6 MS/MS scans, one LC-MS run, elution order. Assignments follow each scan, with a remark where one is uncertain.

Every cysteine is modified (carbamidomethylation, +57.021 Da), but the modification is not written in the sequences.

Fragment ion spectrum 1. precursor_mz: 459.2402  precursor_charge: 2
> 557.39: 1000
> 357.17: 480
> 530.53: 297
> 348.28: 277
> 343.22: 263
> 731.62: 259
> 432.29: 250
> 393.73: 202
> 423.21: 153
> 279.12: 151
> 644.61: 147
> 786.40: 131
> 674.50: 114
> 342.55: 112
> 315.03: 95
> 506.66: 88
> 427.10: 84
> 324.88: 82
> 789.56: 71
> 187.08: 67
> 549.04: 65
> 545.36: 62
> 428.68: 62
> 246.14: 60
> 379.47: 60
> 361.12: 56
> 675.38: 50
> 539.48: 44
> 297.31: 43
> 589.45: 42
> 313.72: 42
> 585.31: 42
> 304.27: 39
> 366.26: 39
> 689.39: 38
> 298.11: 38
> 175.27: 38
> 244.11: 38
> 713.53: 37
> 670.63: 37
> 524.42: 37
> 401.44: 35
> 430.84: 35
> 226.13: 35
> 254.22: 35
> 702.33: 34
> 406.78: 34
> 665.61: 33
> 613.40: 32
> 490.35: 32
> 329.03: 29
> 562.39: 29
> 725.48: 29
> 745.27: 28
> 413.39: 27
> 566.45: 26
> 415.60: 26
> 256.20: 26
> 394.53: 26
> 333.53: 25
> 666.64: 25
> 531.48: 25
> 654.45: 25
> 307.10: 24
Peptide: ADSSPTLAR, probability 95%
Peak labels: y_1+ at 175.27; b_2+ at 187.08; b_3-H2O+ at 256.20; y_5++ at 279.12; b_4-H2O+ at 343.22; y_7-H2O++ at 357.17; b_4+ at 361.12; y_5+ at 557.39; y_6+ at 644.61; b_8-H2O+ at 725.48; y_7+ at 731.62

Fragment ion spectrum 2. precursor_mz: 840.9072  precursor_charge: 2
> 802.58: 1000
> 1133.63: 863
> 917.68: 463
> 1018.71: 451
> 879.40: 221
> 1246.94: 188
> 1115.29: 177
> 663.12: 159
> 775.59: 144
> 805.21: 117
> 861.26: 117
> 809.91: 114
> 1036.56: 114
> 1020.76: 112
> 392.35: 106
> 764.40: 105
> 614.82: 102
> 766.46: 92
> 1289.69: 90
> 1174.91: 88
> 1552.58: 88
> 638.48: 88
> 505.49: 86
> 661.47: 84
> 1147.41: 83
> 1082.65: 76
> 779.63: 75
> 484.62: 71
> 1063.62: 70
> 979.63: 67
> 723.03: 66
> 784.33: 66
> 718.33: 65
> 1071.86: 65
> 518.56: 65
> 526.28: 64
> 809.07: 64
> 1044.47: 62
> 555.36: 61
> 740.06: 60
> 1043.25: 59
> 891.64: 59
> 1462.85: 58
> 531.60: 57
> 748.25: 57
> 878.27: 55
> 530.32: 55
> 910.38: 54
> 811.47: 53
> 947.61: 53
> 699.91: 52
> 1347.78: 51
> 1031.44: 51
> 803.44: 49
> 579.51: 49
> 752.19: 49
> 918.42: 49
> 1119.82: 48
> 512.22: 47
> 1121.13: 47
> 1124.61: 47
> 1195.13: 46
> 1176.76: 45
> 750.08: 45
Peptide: MSDTLDTDPSLLGTSK, probability 99%
Peak labels: y_4+ at 392.35; y_5+ at 505.49; b_5-H2O+ at 530.32; b_7+ at 764.40; y_15-H2O++ at 766.46; y_15++ at 775.59; y_8+ at 802.58; y_8+ isotope at 803.44; b_8+ at 879.40; y_9+ at 917.68; y_10+ at 1018.71; b_10+ at 1063.62; y_11+ at 1133.63; y_12+ at 1246.94; b_12+ at 1289.69; y_13+ at 1347.78; y_14+ at 1462.85

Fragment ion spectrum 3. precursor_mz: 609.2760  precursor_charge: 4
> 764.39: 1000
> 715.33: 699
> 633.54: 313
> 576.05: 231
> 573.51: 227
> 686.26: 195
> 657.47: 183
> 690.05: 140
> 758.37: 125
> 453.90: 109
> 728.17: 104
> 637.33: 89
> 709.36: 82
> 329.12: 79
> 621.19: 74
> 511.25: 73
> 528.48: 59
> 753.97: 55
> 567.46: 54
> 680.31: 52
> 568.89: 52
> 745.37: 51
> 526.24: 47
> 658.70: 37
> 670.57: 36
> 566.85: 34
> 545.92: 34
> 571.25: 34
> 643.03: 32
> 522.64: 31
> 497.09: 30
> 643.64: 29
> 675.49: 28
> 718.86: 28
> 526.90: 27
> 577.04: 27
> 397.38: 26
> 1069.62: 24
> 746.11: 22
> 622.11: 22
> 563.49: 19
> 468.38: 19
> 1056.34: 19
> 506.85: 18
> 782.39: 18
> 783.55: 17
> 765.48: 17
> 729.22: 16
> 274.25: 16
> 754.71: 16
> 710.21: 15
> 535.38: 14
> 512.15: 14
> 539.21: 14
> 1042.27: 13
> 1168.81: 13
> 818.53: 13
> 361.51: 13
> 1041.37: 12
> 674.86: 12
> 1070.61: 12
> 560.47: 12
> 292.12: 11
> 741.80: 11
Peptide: GSFSEEYKQLDEDLAACCRR, probability 99%
Peak labels: y_6++ at 397.38; y_7++ at 453.90; y_8++ at 511.25; y_9++ at 576.05; y_10++ at 633.54; b_6+ at 637.33; y_16+++ at 686.26; y_11++ at 690.05; y_17-H2O+++ or y_17-NH3+++ at 709.36; y_17+++ at 715.33; y_12++ at 753.97; y_18-H2O+++ or y_18-NH3+++ at 758.37; y_18+++ at 764.39

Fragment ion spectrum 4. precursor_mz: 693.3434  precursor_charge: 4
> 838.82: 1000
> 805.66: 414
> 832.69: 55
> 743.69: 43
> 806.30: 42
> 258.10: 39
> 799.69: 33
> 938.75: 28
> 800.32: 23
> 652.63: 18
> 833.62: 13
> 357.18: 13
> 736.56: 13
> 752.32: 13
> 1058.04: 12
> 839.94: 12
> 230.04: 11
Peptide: AWVWNTHADFADECPKQELLAIR, probability 60%
Peak labels: b_2+ at 258.10; b_3+ at 357.18; y_19+++ at 743.69; y_20+++ at 805.66; y_21+++ at 838.82; y_16++ at 938.75

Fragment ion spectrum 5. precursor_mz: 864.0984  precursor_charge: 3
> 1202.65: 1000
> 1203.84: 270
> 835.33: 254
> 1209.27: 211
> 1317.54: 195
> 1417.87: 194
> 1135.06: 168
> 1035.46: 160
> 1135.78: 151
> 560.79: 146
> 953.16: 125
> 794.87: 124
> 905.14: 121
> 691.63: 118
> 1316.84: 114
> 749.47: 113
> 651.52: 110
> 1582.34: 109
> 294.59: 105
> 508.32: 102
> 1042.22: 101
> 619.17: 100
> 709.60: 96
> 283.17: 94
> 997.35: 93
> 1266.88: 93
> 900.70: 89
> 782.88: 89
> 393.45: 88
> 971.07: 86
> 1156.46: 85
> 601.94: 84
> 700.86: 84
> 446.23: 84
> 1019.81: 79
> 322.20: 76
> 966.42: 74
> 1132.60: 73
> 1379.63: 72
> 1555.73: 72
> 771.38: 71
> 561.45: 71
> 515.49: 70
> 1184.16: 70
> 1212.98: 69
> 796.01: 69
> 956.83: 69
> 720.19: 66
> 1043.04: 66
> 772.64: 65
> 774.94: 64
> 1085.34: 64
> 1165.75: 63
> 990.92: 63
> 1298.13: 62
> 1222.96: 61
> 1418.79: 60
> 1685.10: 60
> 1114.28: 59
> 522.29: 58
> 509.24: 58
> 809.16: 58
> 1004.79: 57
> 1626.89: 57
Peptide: LSLEAEGAGEGAAAAGAELSALEEAFR, probability 90%
Peak labels: y_2+ at 322.20; y_4+ at 522.29; b_8+ at 771.38; y_7+ at 835.33; y_9+ at 1035.46; b_12+ at 1085.34; b_25++ at 1135.06; b_13+ at 1156.46; b_18+ at 1555.73

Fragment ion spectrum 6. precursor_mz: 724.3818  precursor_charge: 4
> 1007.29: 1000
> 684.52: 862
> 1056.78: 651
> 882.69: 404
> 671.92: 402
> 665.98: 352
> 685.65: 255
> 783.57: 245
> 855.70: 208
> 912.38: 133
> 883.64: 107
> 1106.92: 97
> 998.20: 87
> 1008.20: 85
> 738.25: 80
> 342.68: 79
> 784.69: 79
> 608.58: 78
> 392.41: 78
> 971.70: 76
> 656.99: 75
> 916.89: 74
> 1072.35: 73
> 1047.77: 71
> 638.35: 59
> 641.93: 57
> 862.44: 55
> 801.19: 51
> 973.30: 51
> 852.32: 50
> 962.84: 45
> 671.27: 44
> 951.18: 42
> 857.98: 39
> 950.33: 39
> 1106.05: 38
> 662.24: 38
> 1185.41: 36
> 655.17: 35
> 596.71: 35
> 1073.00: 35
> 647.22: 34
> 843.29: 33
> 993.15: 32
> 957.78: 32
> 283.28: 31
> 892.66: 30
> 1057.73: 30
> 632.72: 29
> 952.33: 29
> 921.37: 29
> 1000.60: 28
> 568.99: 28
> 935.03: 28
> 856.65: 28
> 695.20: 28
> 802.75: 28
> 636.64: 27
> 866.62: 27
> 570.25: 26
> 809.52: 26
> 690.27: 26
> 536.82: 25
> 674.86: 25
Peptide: FYALCGFGGVLSCGLTHTAVVPLDLVK, probability 99%
Peak labels: a_2+ at 283.28; y_6+ at 684.52; y_6+ isotope at 685.65; y_7+ at 783.57; y_7+ isotope at 784.69; y_16++ at 855.70; y_8+ at 882.69; y_8+ isotope at 883.64; y_17++ or b_17-H2O++ at 912.38; b_18++ at 971.70; b_19-H2O++ at 998.20; b_19++ at 1007.29; b_20++ at 1056.78

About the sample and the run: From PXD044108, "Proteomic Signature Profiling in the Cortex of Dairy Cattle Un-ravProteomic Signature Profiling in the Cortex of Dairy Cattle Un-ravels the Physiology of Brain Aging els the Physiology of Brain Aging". Sample origin: Bos taurus. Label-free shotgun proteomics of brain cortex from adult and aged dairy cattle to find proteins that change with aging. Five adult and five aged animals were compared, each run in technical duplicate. Experimental condition: material: brain cortex; health: healthy; treatment: adult (7-12 years). For digestion, trypsin was used. Mass spectrometer: LTQ Orbitrap. Fragmentation method: CID. MS2 resolution: low (0.5 m/z tolerance).